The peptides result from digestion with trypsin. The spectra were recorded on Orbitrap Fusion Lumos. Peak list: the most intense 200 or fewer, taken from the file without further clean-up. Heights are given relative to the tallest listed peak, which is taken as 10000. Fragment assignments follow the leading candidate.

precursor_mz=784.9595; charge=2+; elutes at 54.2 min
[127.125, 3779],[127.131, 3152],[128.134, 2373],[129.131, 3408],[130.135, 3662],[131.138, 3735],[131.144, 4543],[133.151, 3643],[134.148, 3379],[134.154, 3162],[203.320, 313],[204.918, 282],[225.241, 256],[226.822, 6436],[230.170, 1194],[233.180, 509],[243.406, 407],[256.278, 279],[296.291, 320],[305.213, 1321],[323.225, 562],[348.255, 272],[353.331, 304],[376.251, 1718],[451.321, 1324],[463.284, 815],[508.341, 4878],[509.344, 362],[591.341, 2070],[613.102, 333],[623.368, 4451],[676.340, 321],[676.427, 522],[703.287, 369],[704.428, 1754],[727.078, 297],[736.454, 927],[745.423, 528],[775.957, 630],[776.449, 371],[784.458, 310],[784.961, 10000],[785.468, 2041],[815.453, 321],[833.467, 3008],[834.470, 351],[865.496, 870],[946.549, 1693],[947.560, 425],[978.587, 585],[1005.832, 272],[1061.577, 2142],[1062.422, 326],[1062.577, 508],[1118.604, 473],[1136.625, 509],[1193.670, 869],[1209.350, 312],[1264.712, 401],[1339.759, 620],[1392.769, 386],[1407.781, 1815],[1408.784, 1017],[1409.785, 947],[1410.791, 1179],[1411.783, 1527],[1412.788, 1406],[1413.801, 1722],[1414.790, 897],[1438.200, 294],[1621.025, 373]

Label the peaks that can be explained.
reporter at 127.125; reporter at 127.131; reporter at 128.134; reporter at 129.131; reporter at 130.135; reporter at 131.138; reporter at 131.144; reporter at 133.151; reporter at 134.148; reporter at 134.154; intact tag at 305.213; a1 at 348.255; b1 at 376.251; y1 at 451.321; b2 at 463.284; y2 at 508.341; y2 M+1 at 509.344; b3 at 591.341; y3 at 623.368; a4 at 676.427; b4 at 704.428; y4 at 736.454; precursor-H2O²⁺ at 775.957; precursor-NH3²⁺ at 776.449; precursor²⁺ at 784.961; precursor²⁺ M+1 at 785.468; b5-H2O at 815.453; b5 at 833.467; b5 M+1 at 834.470; y5 at 865.496; b6 at 946.549; b6 M+1 at 947.560; y6 at 978.587; b7 at 1061.577; b7 M+1 at 1062.577; b8 at 1118.604; y8 at 1193.670

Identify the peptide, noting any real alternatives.
[TMTpro]-ASQIEIN[Deamidated]GK[TMTpro] [0.99]

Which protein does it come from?
Uncharacterized protein (Bd2391, Q6MKJ7), residues 197 to 205.

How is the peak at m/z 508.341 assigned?
m/z 508.341 represents y2, namely the last 2 residues (GK), charge 1+.

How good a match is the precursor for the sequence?
That is an error of -1.4 ppm, since the calculated m/z is 784.9606.